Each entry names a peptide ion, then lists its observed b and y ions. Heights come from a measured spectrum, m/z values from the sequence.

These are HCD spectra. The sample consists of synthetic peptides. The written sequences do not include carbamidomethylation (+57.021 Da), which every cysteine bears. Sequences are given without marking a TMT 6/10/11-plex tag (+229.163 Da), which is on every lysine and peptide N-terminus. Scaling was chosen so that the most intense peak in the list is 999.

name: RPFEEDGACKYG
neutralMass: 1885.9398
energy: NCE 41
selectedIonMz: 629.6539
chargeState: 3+
ions:
  193.639: 50  # b1^2
  239.103: 80  # y2
  315.700: 30  # b3^2
  380.221: 130  # b4^2
  386.271: 300  # b1
  444.742: 160  # b5^2
  502.256: 999  # b6^2
  530.767: 230  # b7^2
  566.285: 140  # b8^2
  596.361: 340  # y3
  646.301: 100  # b9^2
  751.345: 40  # y11^2
  756.391: 480  # y4
  759.435: 100  # b4
  827.428: 140  # y5
  884.450: 500  # y6
  888.478: 130  # b5
  999.477: 170  # y7
  1003.505: 430  # b6
  1060.526: 170  # b7
  1128.519: 60  # y8
  1131.563: 130  # b8
  1257.562: 40  # y9
  1291.594: 130  # b9

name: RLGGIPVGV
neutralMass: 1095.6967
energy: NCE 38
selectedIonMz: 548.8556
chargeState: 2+
ions:
  118.086: 50  # y1
  175.108: 150  # y2
  274.176: 40  # y3
  307.203: 80  # b4^2
  363.745: 180  # b5^2
  371.229: 230  # y4
  386.271: 30  # b1
  412.271: 999  # b6^2
  461.805: 340  # b7^2
  490.316: 190  # b8^2
  613.398: 100  # b4
  726.482: 300  # b5
  922.604: 50  # b7
  979.625: 30  # b8

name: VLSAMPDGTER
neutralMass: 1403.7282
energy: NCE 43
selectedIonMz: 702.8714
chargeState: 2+
ions:
  175.119: 490  # y1
  304.162: 70  # y2
  329.239: 460  # b1
  405.209: 20  # y3
  442.323: 180  # b2
  462.231: 999  # y4
  529.355: 330  # b3
  577.258: 20  # y5
  600.392: 430  # b4
  674.310: 90  # y6
  731.432: 210  # b5
  805.351: 30  # y7
  876.388: 30  # y8
  943.512: 60  # b7
  963.420: 90  # y9
  1076.504: 110  # y10
  1230.624: 30  # b10

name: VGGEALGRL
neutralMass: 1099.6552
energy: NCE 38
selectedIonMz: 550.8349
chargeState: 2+
ions:
  132.102: 110  # y1
  288.203: 40  # y2
  329.239: 420  # b1
  345.224: 90  # y3
  386.260: 100  # b2
  443.282: 80  # b3
  458.309: 90  # y4
  485.288: 559  # b8^2
  529.346: 390  # y5
  572.324: 659  # b4
  643.361: 999  # b5
  658.388: 30  # y6
  715.410: 70  # y7
  756.445: 410  # b6
  772.431: 599  # y8
  813.467: 250  # b7

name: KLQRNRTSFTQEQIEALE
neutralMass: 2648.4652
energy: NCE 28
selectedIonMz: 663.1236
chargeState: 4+
ions:
  148.060: 304  # y1
  261.145: 232  # y2
  332.182: 29  # y3
  607.028: 14  # b11^3
  650.042: 87  # b12^3
  692.729: 405  # b13^3
  730.423: 246  # b14^3
  773.438: 854  # b15^3
  797.117: 999  # b16^3
  834.811: 130  # b17^3
  1038.589: 14  # b13^2
  1195.171: 29  # b16^2

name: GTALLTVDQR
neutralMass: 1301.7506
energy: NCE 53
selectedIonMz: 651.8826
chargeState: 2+
ions:
  175.119: 549  # y1
  287.192: 170  # b1
  303.178: 999  # y2
  388.239: 450  # b2
  459.276: 769  # b3
  572.361: 490  # b4
  685.445: 90  # b5
  786.492: 20  # b6

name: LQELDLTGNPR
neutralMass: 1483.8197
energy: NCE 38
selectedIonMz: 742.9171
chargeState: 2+
ions:
  175.119: 150  # y1
  272.172: 380  # y2
  343.254: 480  # b1
  386.215: 70  # y3
  443.236: 120  # y4
  471.313: 320  # b2
  544.284: 110  # y5
  600.355: 410  # b3
  657.368: 999  # y6
  713.440: 180  # b4
  772.395: 130  # y7
  828.466: 919  # b5
  885.479: 220  # y8
  941.551: 170  # b6
  1014.521: 140  # y9
  1042.598: 70  # b7
  1099.620: 100  # b8
  1142.580: 210  # y10
  1213.663: 150  # b9

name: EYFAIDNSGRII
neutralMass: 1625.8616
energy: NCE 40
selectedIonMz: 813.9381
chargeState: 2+
ions:
  132.102: 20  # y1
  245.186: 70  # y2
  359.213: 939  # b1
  401.287: 60  # y3
  458.309: 90  # y4
  522.276: 519  # b2
  545.341: 90  # y5
  659.383: 999  # y6
  669.345: 589  # b3
  691.849: 170  # b10^2
  740.382: 729  # b4
  748.391: 20  # b11^2
  774.410: 120  # y7
  853.466: 210  # b5
  887.495: 70  # y8
  958.532: 120  # y9
  968.493: 380  # b6
  1082.536: 50  # b7
  1105.600: 120  # y10
  1169.568: 20  # b8
  1226.589: 40  # b9
  1268.663: 120  # y11